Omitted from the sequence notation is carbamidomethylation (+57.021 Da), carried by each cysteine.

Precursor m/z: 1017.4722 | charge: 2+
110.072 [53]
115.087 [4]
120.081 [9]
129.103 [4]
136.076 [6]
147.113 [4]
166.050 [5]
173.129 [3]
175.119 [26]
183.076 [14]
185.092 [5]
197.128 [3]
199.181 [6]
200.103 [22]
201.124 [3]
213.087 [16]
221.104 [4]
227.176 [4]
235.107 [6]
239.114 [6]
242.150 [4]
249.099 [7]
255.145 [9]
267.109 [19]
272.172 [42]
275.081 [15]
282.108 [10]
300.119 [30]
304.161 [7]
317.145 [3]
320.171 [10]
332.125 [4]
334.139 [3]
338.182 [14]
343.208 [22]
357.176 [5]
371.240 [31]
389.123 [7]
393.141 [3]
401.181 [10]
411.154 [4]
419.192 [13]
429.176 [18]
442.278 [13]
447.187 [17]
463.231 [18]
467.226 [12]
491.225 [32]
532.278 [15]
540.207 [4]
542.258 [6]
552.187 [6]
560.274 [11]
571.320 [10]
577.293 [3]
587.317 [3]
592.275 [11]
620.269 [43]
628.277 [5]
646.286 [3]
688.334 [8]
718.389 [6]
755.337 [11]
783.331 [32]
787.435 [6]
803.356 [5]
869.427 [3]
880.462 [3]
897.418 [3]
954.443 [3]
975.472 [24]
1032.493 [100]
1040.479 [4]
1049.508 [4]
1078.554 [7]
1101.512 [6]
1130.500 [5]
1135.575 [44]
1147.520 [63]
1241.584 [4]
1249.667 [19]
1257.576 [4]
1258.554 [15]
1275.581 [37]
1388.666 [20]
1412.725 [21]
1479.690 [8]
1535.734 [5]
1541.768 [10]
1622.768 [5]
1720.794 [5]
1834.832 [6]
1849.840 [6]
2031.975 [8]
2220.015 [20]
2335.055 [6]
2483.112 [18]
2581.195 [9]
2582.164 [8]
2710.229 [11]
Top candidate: AQPDSFLQN[+0.9840]GPCFEVAPR 99%
Chemical formula: C89H132N24O29S | Calculated mass: 2032.9313 Da | Mass error: -0.7 ppm | Explained intensity: 42% | Bond coverage: 14 of 17 | Residues the ladder does not order: A1-Q2, P3-D4, P11-C12
Explained peaks: 120.081 = Imm-F, 175.119 = y1, 183.076 = b2-NH3, 200.103 = b2, 255.145 = y2-NH3, 272.172 = y2, 282.108 = internal PDS-H2O, 300.119 = internal PDS, 343.208 = y3, 357.176 = internal LQN[+0.9840], 442.278 = y4, 447.187 = internal PDSF, 560.274 = internal PDSFL, 571.320 = y5, 628.277 = b6-H2O, 646.286 = b6, 688.334 = internal PDSFLQ, 718.389 = y6, 975.472 = y8, 1032.493 = y9, 1130.500 = y10-NH3, 1147.520 = y10, 1257.576 = y11-H2O, 1258.554 = y11-NH3, 1275.581 = y11, 1388.666 = y12, 1535.734 = y13, 1622.768 = y14, 1834.832 = y16

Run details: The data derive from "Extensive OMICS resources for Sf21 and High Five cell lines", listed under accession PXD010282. Organisms in this study: Spodoptera frugiperda and Trichoplusia ni. Experimental condition: strain: Sf21; material: cells; extract: tryptic peptides, high pH reversed-phase prefractionated; method: MaxQuant Andromeda peak list, HCD FTMS. Proteins were cut into peptides with trypsin. The software merged each recognised isotope cluster into one peak at charge 1.